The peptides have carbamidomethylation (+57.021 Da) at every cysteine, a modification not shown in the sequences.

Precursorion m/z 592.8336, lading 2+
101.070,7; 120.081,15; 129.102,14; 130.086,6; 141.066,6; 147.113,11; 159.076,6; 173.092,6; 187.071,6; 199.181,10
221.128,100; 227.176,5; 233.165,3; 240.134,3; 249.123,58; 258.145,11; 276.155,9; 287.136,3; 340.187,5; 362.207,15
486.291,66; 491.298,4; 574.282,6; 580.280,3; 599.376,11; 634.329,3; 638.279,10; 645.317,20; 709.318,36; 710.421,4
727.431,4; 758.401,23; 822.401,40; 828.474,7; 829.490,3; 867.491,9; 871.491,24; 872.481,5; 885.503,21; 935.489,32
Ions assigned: y1 = 147.113, y2 = 276.155, y4 = 486.291, y5 = 599.376, y6 = 727.431, y7 = 828.474, y8 = 885.503, b2 = 187.071, y1-H2O = 129.102, y1-NH3 = 130.086, y2-H2O = 258.145, y8-H2O = 867.491, a2 = 159.076, int(GTQ) = 287.136, int(PIE) = 340.187, immonium Q = 101.070
Possible peptides: {"ADLGTQIPIEK": "probable"}
Modified residues: none; Formula: C52H89N13O18; Intensity explained: 31%; Cleavages seen: 8 of 10; Protein: Pyruvate kinase (Pykl2, Q9VQH0); Organism: Drosophila melanogaster; Precursor neutral mass: 1183.653 Da; Order taken from the database: A1-D2, P8-I9
Likely interfering peptide: TFLLAM(ox)QSEK, charge 2, m/z 592.30; its peaks: b2 = 249.123, b3 = 362.207, y5 = 638.279, y6 = 709.318, y7 = 822.401, y8 = 935.489

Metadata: In terms of species, the sample is from Drosophila melanogaster. Digestion was done with trypsin. Mass spectrometer: Q Exactive.